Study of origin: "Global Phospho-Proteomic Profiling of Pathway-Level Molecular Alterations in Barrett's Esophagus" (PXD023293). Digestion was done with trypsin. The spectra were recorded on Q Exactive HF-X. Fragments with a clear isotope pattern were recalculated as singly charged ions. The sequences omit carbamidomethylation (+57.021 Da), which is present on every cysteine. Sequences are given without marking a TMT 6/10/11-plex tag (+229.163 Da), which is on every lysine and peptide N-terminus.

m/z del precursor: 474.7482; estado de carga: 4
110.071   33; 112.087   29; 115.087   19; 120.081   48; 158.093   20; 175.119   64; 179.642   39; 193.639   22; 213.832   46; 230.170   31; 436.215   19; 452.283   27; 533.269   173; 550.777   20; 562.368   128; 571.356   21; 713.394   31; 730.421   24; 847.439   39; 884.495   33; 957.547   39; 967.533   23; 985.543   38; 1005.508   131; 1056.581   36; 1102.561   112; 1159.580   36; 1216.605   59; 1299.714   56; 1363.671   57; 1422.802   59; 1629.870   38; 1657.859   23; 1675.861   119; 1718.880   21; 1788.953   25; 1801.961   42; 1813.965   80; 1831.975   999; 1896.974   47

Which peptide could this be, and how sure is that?
- RM[+15.9949]FGGPGTASRPSSSR, 0.99

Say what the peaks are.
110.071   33 [?]; 112.087   29 [R-NH3 immonium]; 115.087   19 [?]; 120.081   48 [F immonium]; 158.093   20 [y1-NH3]; 175.119   64 [y1]; 179.642   39 [?]; 193.639   22 [b1(2+)]; 213.832   46 [?]; 230.170   31 [tag ion]; 436.215   19 [y4]; 452.283   27 [?]; 533.269   173 [y5]; 550.777   20 [?]; 562.368   128 [?]; 571.356   21 [?]; 713.394   31 [?]; 730.421   24 [b5-CH4SO]; 847.439   39 [y8]; 884.495   33 [b7-CH4SO]; 957.547   39 [?]; 967.533   23 [?]; 985.543   38 [b8-CH4SO]; 1005.508   131 [y10]; 1056.581   36 [b9-CH4SO]; 1102.561   112 [y11]; 1159.580   36 [y12]; 1216.605   59 [y13]; 1299.714   56 [b11-CH4SO]; 1363.671   57 [y14]; 1422.802   59 [?]; 1629.870   38 [?]; 1657.859   23 [b15-CH4SO]; 1675.861   119 [?]; 1718.880   21 [?]; 1788.953   25 [?]; 1801.961   42 [?]; 1813.965   80 [?]; 1831.975   999 [?]; 1896.974   47 [?]

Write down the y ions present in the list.
y1, y4, y5, y8, y10, y11, y12, y13 and y14.

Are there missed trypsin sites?
The enzyme failed to cut after R1, giving a count of 1.

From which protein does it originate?
Vimentin (VIM, P08670), residues 13 to 28.